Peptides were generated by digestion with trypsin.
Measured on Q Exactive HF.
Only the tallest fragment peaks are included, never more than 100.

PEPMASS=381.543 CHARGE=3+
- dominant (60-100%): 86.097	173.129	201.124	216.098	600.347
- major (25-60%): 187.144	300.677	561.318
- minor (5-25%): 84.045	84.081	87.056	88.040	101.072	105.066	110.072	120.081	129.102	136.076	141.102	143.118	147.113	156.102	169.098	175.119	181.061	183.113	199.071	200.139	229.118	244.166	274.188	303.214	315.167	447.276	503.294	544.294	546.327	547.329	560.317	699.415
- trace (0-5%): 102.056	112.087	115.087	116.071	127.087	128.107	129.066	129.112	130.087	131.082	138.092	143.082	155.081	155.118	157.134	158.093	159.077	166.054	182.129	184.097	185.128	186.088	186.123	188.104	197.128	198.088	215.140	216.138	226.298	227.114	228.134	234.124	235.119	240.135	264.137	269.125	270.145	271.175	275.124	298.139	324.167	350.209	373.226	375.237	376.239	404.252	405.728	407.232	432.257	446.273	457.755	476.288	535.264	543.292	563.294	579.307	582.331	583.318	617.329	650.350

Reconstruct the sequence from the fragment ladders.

The precursor at m/z 381.543 with charge 3+ has a neutral mass of 1141.607 Da.

Reading the y ions from the C-terminus, with water plus a proton (19.018) as the start:
y1 175.119: +156.101 = R
y2 303.214: +128.095 = K
y3 432.257: +129.043 = E
y4 503.294: +71.037 = A
y5 600.347: +97.053 = P
y6 699.415: +99.068 = V
Beyond the last y ion, up to the whole peptide (MH+): 443.20 = an unresolved gap

Putting the steps together: [443.20 Da]VPAEKR. This is not a full sequence.

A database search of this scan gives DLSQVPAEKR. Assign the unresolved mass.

- DLSQ: calculated 443.202, observed 443.20
Calculated mass 1141.609 Da; observed 1141.607 Da.

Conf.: almost certain
Peak labels:
84.05,imm. E-H2O
84.08,imm. K-NH3
86.10,imm. L/I
88.04,a1
101.07,imm. Q
102.06,imm. E
112.09,imm. R-NH3
129.11,imm. R
141.10,PA-CO internal
158.09,y1-NH3
169.10,PA internal
175.12,y1
188.10,SQ-CO internal
197.13,VP internal
198.09,SQ-H2O internal
200.14,QV-CO internal
201.12,a2
216.10,SQ internal
228.13,QV internal
229.12,b2
298.14,b3-H2O
300.68,y5++
303.21,y2
315.17,SQV internal
350.21,y6++
405.73,y7-NH3++
432.26,y3
457.76,y8++
503.29,y4
582.33,y5-H2O
583.32,y5-NH3
600.35,y5
699.42,y6